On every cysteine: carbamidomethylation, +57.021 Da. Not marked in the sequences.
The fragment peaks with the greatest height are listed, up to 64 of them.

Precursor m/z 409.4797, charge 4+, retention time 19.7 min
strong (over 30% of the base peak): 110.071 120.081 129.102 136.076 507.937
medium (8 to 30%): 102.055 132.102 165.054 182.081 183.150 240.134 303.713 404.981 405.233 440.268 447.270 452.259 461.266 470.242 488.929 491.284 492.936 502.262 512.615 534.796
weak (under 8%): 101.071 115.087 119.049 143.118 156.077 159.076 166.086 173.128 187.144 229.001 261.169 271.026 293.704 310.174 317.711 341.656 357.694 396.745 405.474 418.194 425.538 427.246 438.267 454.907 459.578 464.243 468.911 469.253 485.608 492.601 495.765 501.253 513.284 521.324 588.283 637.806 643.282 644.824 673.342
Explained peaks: y1 +Y 182.081 | y2 +K 310.174 | y3 +K 438.267 | y5++ +FE 357.694 | y8++ +TGE 501.253 | y12+++ 512.615 | b4 521.324 | b4++ 261.169 | b5++ +L 317.711 | b7++ +TG 396.745 | b8++ +E 461.266 | b9++ +F 534.796 | b8-H2O++ 452.259 | p-H2O++++ 404.981 | imm. E 102.055 | imm. H 110.071 | imm. F 120.081 | imm. Y 136.076 | p-H2O++++ isotope 405.233
Possible sequences:
1. VKRHLTGEFEKKY: firm
Modified residues: none | Mass error: -2.6 ppm | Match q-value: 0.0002 | Source protein: GTP-binding nuclear protein Ran (RAN, P62826) | Protein positions: 27-39 | Protein's organism: Homo sapiens | Neutral mass: 1633.890 Da | Order not fixed by the main ion series: K2-H4, T6-G7

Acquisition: This sample is of Homo sapiens origin. Protein digestion was performed with chymotrypsin. The measurements used Q Exactive Plus as the mass spectrometer and HCD for fragmentation.